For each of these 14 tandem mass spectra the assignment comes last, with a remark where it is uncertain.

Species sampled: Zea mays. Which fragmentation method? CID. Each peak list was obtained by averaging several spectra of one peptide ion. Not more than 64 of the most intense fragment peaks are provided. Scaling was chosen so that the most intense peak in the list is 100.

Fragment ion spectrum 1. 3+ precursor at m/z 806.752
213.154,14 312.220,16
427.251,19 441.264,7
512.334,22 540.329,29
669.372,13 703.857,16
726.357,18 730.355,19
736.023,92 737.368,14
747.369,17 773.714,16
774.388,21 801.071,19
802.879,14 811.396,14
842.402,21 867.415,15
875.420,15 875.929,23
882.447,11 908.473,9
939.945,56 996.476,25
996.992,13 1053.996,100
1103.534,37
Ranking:
* VLVN(+0.98)IEQQSPDIAQGVHGHFTK - 0.90
Modifications: deamidation on N4
Formula: C107H168N30O34
Explained intensity: 87%
Residues whose order the peaks leave open: P10-Q14, G15-V16, H17-K22
Labelled peaks: y6 726.357; y8 882.447; y13^2 703.857; y14^2 747.369; y15^2 811.396; y16^2 875.420; y17^2 939.945; y18^2 996.476; y19^2 1053.996; y20^2 1103.534; y20^3 736.023; y21^3 773.714; b2 213.154; b3 312.220; b4 427.251; b5 540.329; b6 669.372; y15-17^2 802.879; b8-17 908.473; a5 512.334; prec-17^3 801.071; int. LVN(+0.98)I 441.264; y16^2 13C 875.929; y18^2 13C 996.992

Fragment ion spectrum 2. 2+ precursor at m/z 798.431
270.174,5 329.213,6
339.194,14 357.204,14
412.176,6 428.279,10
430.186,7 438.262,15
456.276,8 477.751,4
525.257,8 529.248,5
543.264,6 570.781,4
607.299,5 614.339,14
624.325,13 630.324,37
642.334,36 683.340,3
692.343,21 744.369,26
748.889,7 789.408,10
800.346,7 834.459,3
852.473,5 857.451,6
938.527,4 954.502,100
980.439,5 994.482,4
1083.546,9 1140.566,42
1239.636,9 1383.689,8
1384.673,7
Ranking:
* VLGSVGEPINPTAWR - 0.99
Modifications: none
Formula: C72H114N20O21
Explained intensity: 88%
Residues whose order the peaks leave open: P11-R15
Labelled peaks: y5 630.324; y6 744.369; y7 857.451; y8 954.502; y8^2 477.751; y9 1083.546; y10 1140.566; y10^2 570.781; y11 1239.636; y13 1383.689; y13^2 692.343; y14^2 748.889; b3 270.174; b4 357.204; b5 456.276; b7 642.334; b9 852.473; y13-18^2 683.340; b4-18 339.194; b5-18 438.262; b7-18 624.325; b9-18 834.459; a4 329.213; a5 428.279; a7 614.339; prec-18^2 789.408; y13 13C 1384.673

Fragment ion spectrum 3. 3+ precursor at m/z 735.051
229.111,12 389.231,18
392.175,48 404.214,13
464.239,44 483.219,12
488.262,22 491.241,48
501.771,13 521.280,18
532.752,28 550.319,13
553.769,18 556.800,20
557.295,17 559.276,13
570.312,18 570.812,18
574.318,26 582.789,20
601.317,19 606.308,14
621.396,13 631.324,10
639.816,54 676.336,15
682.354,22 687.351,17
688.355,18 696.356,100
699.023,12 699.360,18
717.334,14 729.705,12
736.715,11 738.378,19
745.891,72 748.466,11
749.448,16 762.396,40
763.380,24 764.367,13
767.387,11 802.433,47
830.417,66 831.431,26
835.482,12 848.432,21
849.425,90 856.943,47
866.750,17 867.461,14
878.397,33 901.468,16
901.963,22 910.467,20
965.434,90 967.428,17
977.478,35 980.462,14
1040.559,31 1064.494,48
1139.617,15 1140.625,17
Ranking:
* VEYVPELPLVVSDSAESIEK - 0.99
Modifications: none
Formula: C99H159N21O35
Explained intensity: 41%
Residues whose order the peaks leave open: V1-E2, P5-E6, P8-L9, A15-S17, I18-K20
Labelled peaks: y3 389.231; y6 676.336; y7 763.380; y8 878.397; y9 965.434; y9^2 483.219; y10 1064.494; y10^2 532.752; y13^2 687.351; y16^2 856.943; b2 229.111; b3 392.175; b4 491.241; b6 717.334; b7 830.417; b9 1040.559; b10 1139.617; y16-17^2 848.432; a7 802.433; int. PELPL 550.319; b7 13C 831.431; b10 13C 1140.625

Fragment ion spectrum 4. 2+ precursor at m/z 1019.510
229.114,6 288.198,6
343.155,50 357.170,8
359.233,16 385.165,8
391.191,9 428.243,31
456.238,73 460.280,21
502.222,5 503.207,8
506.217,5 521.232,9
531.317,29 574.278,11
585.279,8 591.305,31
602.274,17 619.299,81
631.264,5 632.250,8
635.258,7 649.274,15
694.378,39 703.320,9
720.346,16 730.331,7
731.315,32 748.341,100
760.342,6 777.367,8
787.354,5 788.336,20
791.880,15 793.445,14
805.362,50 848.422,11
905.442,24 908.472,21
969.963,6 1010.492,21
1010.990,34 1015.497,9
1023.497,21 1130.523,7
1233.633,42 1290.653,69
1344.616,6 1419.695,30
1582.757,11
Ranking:
* VENLYEGPLDDVYATAIR - 0.99
Modifications: none
Formula: C91H140N22O31
Explained intensity: 91%
Residues whose order the peaks leave open: P8-L9, I17-R18
Labelled peaks: y2 288.198; y3 359.233; y4 460.280; y5 531.317; y6 694.378; y7 793.445; y8 908.472; y9 1023.497; y11 1233.633; y12 1290.653; y13 1419.695; y14 1582.757; y14^2 791.880; y15^2 848.422; y16^2 905.442; y17^2 969.963; b2 229.114; b3 343.155; b4 456.238; b5 619.299; b6 748.341; b7 805.362; b9 1015.497; b10 1130.523; b12 1344.616; b5-17 602.274; b6-18 730.331; b6-17 731.315; b7-18 787.354; b7-17 788.336; a4 428.243; a5 591.305; a6 720.346; a7 777.367; prec-18^2 1010.492; prec-17^2 1010.990; int. ENL 357.170; int. NLY 391.191; int. PLDDVY 703.320

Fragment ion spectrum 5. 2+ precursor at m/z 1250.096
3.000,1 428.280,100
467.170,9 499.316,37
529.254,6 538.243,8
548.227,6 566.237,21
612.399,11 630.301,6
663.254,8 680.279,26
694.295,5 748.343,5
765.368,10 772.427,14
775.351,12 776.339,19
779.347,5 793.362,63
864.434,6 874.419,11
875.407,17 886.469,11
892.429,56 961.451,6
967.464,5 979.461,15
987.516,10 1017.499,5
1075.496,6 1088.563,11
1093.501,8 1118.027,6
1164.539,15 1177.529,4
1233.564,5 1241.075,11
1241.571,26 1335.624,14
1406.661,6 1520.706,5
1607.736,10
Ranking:
* YTSDVNIVSNASC(+57.02)TTNC(+57.02)LAPLAK - 0.99
Modifications: carbamidomethylation on C13 and carbamidomethylation on C17
Formula: C104H171N29O38S2
Explained intensity: 94%
Residues whose order the peaks leave open: Y1-T2, S3-D4, S12-C13, P20-K23
Labelled peaks: y4 428.280; y5 499.316; y6 612.399; y7 772.427; y8 886.469; y9 987.516; y10 1088.563; y12 1335.624; y13 1406.661; y14 1520.706; y15 1607.736; y18^2 967.464; y21^2 1118.027; b4 467.170; b5 566.237; b6 680.279; b7 793.362; b8 892.429; b9 979.461; b10 1093.501; b11 1164.539; b5-18 548.227; b6-17 663.254; b7-18 775.351; b7-17 776.339; b8-18 874.419; b8-17 875.407; b9-18 961.451; b10-18 1075.496; b12-18 1233.564; a5 538.243; a7 765.368; a8 864.434; prec-18^2 1241.075; prec-17^2 1241.571

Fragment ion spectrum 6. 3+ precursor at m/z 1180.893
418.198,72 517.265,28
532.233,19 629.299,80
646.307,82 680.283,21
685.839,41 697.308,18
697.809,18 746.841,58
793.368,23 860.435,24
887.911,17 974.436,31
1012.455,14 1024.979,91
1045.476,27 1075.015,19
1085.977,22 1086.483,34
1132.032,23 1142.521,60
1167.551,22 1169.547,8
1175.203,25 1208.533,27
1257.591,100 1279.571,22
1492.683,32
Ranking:
* VPDTAFDEVAYANVPTTSYELPDGQTIEVGADR - 0.90
Modifications: none
Formula: C155H234N38O57
Explained intensity: 72%
Residues whose order the peaks leave open: V1-V9, N13-V14, P15-E20, P22-Q25, T26-I27, G30-R33
Labelled peaks: y4 418.198; y5 517.265; y6 646.307; y8 860.435; y12 1257.591; y12^2 629.299; y13^2 685.839; y19^2 1024.979; b9 974.436; b10 1045.476; b11 1208.533; b12 1279.571; b14 1492.683; y11-18 1142.521; prec-17^3 1175.203; int. PDTAF 532.233

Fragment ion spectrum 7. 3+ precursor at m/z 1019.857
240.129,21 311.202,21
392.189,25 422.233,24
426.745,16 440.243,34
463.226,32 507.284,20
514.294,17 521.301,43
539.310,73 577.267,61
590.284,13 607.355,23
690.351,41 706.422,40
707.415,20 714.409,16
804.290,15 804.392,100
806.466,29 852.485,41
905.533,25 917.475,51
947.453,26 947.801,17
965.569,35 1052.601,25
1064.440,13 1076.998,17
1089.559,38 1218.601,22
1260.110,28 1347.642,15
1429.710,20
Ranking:
* TVPAAVPAVVFLSGGQSEEEATLNLNAMNK - 0.99
Modifications: none
Formula: C133H217N35O45S
Explained intensity: 70%
Residues whose order the peaks leave open: T1-A5, P7-V9, L12-E18, A21-T22, M28-K30
Labelled peaks: y3 392.189; y4 463.226; y5 577.267; y6 690.351; y7 804.392; y8 917.475; y10 1089.559; y11 1218.601; y12 1347.642; y20^2 1076.998; y24^2 1260.110; b5 440.243; b6 539.310; b9 806.466; b10 905.533; b11 1052.601; b5-18 422.233; b6-18 521.301; int. PAA 240.129; int. PAAVPA 507.284; int. PAVVF 514.294

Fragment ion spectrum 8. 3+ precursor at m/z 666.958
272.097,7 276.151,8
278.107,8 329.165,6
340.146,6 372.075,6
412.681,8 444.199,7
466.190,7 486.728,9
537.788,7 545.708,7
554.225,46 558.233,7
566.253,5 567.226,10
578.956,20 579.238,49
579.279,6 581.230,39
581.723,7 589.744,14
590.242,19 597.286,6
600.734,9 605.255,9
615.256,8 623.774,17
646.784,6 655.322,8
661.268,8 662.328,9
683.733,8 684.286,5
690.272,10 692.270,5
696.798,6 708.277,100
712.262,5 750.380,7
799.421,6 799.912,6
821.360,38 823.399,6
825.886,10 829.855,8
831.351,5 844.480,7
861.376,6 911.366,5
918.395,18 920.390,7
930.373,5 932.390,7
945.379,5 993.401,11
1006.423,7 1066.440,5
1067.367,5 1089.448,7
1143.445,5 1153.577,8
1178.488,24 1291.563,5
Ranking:
* YNDKELDDNAIEGDMEK - 0.99
Modifications: none
Formula: C82H127N21O35S
Explained intensity: 57%
Residues whose order the peaks leave open: D3-D8, G13-M15, E16-K17
Labelled peaks: y2 276.151; y5 579.238; y6 708.277; y7 821.360; y15^2 861.376; y16^2 918.395; b2 278.107; b8 993.401; b9^2 554.225; b10 1178.488; b10^2 589.744; b11 1291.563; y6-18 690.272; b9-18 1089.448; b9-17^2 545.708; b10-17^2 581.230; prec-17^3 661.268; b10-17^2 13C 581.723; b10^2 13C 590.242

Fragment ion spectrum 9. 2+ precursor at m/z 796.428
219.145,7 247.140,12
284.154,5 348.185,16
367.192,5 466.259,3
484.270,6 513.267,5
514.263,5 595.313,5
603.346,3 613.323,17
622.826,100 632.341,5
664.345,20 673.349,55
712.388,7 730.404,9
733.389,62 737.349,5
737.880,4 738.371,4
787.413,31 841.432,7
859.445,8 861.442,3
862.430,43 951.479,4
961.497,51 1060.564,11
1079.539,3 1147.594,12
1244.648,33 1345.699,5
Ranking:
* VFTPSVVEPSFGIGR - 0.99
Modifications: none
Formula: C74H114N18O21
Explained intensity: 92%
Residues whose order the peaks leave open: V1-F2, P9-R15
Labelled peaks: y7 733.389; y8 862.430; y9 961.497; y10 1060.564; y11 1147.594; y12 1244.648; y12^2 622.826; y13 1345.699; y13^2 673.349; b2 247.140; b3 348.185; b7 730.404; b8 859.445; y13-18^2 664.345; y14-18^2 737.880; y14-17^2 738.371; b5-18 514.263; b6-18 613.323; b7-18 712.388; b8-18 841.432; a2 219.145; prec-18^2 787.413; int. PSV 284.154

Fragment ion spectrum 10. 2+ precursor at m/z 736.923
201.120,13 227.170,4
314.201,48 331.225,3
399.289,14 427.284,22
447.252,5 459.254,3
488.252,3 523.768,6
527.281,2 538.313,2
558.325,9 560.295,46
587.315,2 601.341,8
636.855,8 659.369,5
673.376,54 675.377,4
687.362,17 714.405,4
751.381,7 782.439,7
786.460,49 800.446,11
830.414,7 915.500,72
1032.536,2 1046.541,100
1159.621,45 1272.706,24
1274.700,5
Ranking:
* TVLIMELINN(+0.98)IAK - 0.60
* TVLIMELIN(+0.98)NIAK - 0.40
The doubt is over which residue is modified.
Organism: Zea mays
Labelled peaks (first sequence): y3 331.225; y5 560.295; y6 673.376; y7 786.460; y8 915.500; y9 1046.541; y9^2 523.768; y10 1159.621; y11 1272.706; y11^2 636.855; b2 201.120; b3 314.201; b4 427.284; b5 558.325; b6 687.362; b7 800.446; b7-18 782.439; a4 399.289; a6 659.369; int. LI 227.170

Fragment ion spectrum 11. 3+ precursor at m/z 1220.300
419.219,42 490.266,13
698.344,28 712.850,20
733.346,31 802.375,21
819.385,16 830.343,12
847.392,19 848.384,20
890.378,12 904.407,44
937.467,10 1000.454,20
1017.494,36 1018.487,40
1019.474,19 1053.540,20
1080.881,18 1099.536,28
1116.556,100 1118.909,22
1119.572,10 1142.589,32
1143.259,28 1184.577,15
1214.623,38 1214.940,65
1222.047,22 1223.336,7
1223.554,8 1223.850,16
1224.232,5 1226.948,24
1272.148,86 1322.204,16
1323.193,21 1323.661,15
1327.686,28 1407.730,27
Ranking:
* YAAIAQDNGLVPIVEPEILLDGDHGIEGALEVAEK - 0.60
* another sequence or form - 0.40
Labelled peaks: y14^2 712.850; y24^2 1272.148; b4 419.219; b5 490.266; b7 733.346; b8 847.392; b9 904.407; b10 1017.494; b11 1116.556; b10-17 1000.454; b11-17 1099.536; b14-18 1407.730; a8 819.385; prec-17^3 1214.623; b8 13C 848.384; b10 13C 1018.487; b10 13C2 1019.474; prec-17^3 13C 1214.940

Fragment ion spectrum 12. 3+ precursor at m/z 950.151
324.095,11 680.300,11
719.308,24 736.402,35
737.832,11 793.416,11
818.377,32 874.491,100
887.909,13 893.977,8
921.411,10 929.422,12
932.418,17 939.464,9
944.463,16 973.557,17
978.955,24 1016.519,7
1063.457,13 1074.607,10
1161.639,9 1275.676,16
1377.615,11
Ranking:
* YC(+57.02)PNALVNMISNPVNSTVPIAAEVFK - 0.90
Modifications: carbamidomethylation on C2
Formula: C127H202N32O38S2
Explained intensity: 75%
Residues whose order the peaks leave open: Y1-C2, P3-L6, I10-S11, P13-V14, P19-K26
Labelled peaks: y8 874.491; y9 973.557; y10 1074.607; y11 1161.639; y12 1275.676; y14^2 736.402; y15^2 793.416; b2 324.095; b6 719.308; b7 818.377; b8 932.418; b9 1063.457; b12 1377.615; prec-17^3 944.463

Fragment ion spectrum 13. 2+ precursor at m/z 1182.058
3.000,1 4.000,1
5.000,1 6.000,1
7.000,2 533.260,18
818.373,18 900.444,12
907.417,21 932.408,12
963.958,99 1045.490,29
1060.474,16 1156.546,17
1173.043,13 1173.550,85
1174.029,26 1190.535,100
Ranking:
* WSYPGGGLNQIPGEC(+57.02)TISGDVR - 0.90
Modifications: carbamidomethylation on C15
Formula: C102H155N29O34S
Explained intensity: 87%
Residues whose order the peaks leave open: W1-S2, P4-L8, P12-E14, C15-I17, S18-R22
Labelled peaks: y5 533.260; y8 907.417; y11 1190.535; y19^2 963.958; y20^2 1045.490; b8 818.373; b9 932.408; b10 1060.474; b11 1173.550; prec-18^2 1173.043

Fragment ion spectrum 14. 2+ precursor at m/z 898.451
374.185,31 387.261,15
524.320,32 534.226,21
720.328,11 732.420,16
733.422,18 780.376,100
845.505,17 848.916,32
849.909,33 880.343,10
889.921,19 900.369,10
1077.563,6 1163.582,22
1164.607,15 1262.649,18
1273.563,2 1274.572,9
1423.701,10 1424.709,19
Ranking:
* VHHC(+57.02)VSC(+57.02)AIHAHIVR - 0.99
Modifications: carbamidomethylation on C4 and carbamidomethylation on C7
Formula: C76H122N28O19S2
Explained intensity: 74%
Residues whose order the peaks leave open: H10-A11, I13-R15
Labelled peaks: y3 387.261; y4 524.320; y6 732.420; y7 845.505; y10 1163.582; y11 1262.649; y13^2 780.376; y14^2 848.916; b3 374.185; b4 534.226; b6 720.328; b7 880.343; prec-17^2 889.921